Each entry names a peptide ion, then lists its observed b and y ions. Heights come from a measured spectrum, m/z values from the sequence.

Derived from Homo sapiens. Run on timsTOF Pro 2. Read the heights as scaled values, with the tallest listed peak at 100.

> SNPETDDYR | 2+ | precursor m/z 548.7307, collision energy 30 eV
<peaks>
338.182 ... 63 y2
453.209 ... 36 y3
568.236 ... 34 y4
669.284 ... 75 y5
759.279 ... 37 b7
798.326 ... 48 y6
895.379 ... 100 y7
1009.422 ... 14 y8
</peaks>

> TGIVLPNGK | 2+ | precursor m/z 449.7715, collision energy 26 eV
<peaks>
272.160 ... 19 b3
371.229 ... 39 b4
415.230 ... 100 y4
484.313 ... 5 b5
528.314 ... 32 y5
627.382 ... 55 y6
740.466 ... 15 y7
797.488 ... 14 y8
</peaks>

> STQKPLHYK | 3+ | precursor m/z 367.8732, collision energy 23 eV
<peaks>
310.176 ... 26 y2
393.237 ... 58 y6++
447.235 ... 100 y3
457.266 ... 49 y7++
507.790 ... 7 y8++
542.293 ... 62 b5
560.319 ... 44 y4
657.372 ... 47 y5
785.467 ... 45 y6
</peaks>

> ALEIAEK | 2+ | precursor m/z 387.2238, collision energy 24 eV
<peaks>
276.155 ... 11 y2
314.171 ... 8 b3
347.193 ... 14 y3
427.255 ... 5 b4
498.292 ... 3 b5
589.319 ... 100 y5
702.403 ... 19 y6
</peaks>

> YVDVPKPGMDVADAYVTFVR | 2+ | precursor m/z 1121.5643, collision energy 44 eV
<peaks>
477.234 ... 100 b4
702.382 ... 22 b6
856.456 ... 80 b8
987.497 ... 80 b9
1140.605 ... 17 y10
1540.746 ... 92 y14
</peaks>

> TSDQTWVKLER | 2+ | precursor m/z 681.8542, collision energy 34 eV
<peaks>
304.114 ... 14 b3
304.162 ... 13 y2
417.246 ... 29 y3
432.173 ... 31 b4
533.220 ... 33 b5
545.341 ... 72 y4
644.409 ... 86 y5
719.299 ... 13 b6
818.368 ... 28 b7
830.488 ... 100 y6
931.536 ... 44 y7
946.463 ... 7 b8
1059.547 ... 8 b9
1059.595 ... 18 y8
1174.621 ... 16 y9
1188.589 ... 8 b10
</peaks>

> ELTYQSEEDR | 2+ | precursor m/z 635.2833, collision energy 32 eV
<peaks>
243.134 ... 73 b2
344.182 ... 64 b3
419.188 ... 14 y3
507.245 ... 20 b4
548.231 ... 28 y4
635.263 ... 89 y5
635.304 ... 37 b5
763.322 ... 87 y6
926.385 ... 63 y7
1027.433 ... 100 y8
1140.517 ... 20 y9
</peaks>

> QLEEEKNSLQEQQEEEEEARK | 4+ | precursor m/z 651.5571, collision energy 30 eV
<peaks>
371.193 ... 65 b3
500.235 ... 38 b4
503.294 ... 44 y4
510.236 ... 38 y8++
632.336 ... 26 y5
702.815 ... 100 y11++
761.379 ... 24 y6
766.845 ... 51 y12++
823.387 ... 65 y13++
866.903 ... 31 y14++
890.421 ... 31 y7
923.924 ... 39 y15++
1019.464 ... 23 y8
</peaks>

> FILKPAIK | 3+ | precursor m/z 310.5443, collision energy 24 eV
<peaks>
261.160 ... 100 b2
300.199 ... 72 b5++
331.234 ... 60 y3
428.287 ... 54 y4
556.382 ... 78 y5
669.466 ... 82 y6
</peaks>

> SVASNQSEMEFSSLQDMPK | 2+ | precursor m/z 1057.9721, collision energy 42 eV
<peaks>
244.166 ... 69 y2
490.233 ... 62 y4
618.292 ... 61 y5
674.310 ... 14 b7
731.376 ... 73 y6
803.353 ... 34 b8
818.408 ... 61 y7
905.440 ... 42 y8
934.393 ... 61 b9
1052.508 ... 38 y9
1063.436 ... 38 b10
1181.551 ... 100 y10
1210.505 ... 44 b11
1312.591 ... 58 y11
</peaks>

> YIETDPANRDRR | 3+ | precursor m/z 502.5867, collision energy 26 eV
<peaks>
277.155 ... 7 b2
331.220 ... 9 y2
406.197 ... 9 b3
442.744 ... 14 y7++
446.247 ... 7 y3
500.258 ... 5 y8++
507.245 ... 5 b4
550.781 ... 23 y9++
615.303 ... 100 y10++
622.272 ... 12 b5
666.321 ... 3 b11++
671.845 ... 13 y11++
787.428 ... 4 y6
884.481 ... 5 y7
1175.533 ... 8 b10
</peaks>

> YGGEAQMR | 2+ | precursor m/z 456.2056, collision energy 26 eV
<peaks>
221.092 ... 20 b2
278.114 ... 21 b3
306.159 ... 15 y2
407.156 ... 14 b4
434.218 ... 16 y3
505.255 ... 27 y4
606.252 ... 15 b6
634.298 ... 11 y5
691.319 ... 76 y6
737.292 ... 8 b7
748.341 ... 100 y7
</peaks>

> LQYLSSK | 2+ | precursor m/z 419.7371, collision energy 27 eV
<peaks>
234.145 ... 20 y2
242.150 ... 26 b2
321.177 ... 45 y3
405.213 ... 11 b3
434.261 ... 23 y4
597.324 ... 100 y5
692.361 ... 15 b6
725.383 ... 35 y6
</peaks>

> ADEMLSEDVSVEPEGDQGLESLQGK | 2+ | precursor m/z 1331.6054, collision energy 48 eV
<peaks>
831.457 ... 86 y8
1074.543 ... 100 y10
1077.440 ... 55 b10
1131.564 ... 37 y11
1176.509 ... 15 b11
1305.552 ... 45 b12
1357.659 ... 12 y13
</peaks>